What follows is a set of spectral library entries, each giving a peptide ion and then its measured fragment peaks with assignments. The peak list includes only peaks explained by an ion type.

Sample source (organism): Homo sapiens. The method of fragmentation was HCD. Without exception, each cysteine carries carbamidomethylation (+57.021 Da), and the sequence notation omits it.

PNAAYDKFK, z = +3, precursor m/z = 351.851
120.081,10 <imm. F>
129.102,60 <y1-H2O>
130.086,11 <y1-NH3>
136.076,100 <imm. Y>
147.113,15 <y1>
158.093,16 <NA-CO internal>
186.088,15 <NA internal>
203.129,6 <y3-NH3^2>
212.103,49 <b2>
244.131,12 <DK internal>
269.157,7 <y4^2>
283.141,59 <b3>
294.181,38 <y2>
354.178,19 <b4>
391.196,12 <DKF internal>
421.726,9 <y7^2>
422.276,12 <y3>
537.304,40 <y4>
700.367,30 <y5>
771.401,43 <y6>
Posterior probability: 99%

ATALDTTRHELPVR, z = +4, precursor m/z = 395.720
145.097,27 <a2>
155.081,7 <b2-H2O>
157.133,25 <AL-CO internal>
173.092,18 <b2>
175.119,23 <y1>
185.128,4 <AL internal>
186.124,4 <y3^2>
197.129,15 <PV internal>
354.213,3 <y3-NH3>
371.240,32 <y3>
446.248,11 <y11^3>
484.323,15 <y4>
504.293,16 <y8^2>
554.816,42 <y9^2>
603.321,13 <y10-H2O^2>
612.328,100 <y10^2>
668.870,50 <y11^2>
704.390,7 <y12^2>
704.888,8 <y12^2 isotope>
750.429,7 <y6>
Posterior probability: 99%

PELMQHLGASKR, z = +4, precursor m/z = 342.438
110.072,65 <imm. H>
175.120,67 <y1>
199.109,42 <a2>
223.157,19 <HL-CO internal>
227.103,51 <b2>
251.151,23 <HL internal>
259.657,20 <y5^2>
303.214,20 <y2>
316.200,14 <y6^2>
338.182,14 <p-NH3^4>
338.433,13 <p-NH3^4 isotope>
340.188,44 <b3>
379.210,17 <QHL internal>
384.729,56 <y7^2>
390.248,25 <y3>
397.166,13 <MQH internal>
439.754,27 <y8-H2O^2>
440.246,65 <y8-NH3^2>
514.280,46 <y9^2>
518.306,100 <y5>
631.389,38 <y6>
Posterior probability: 99%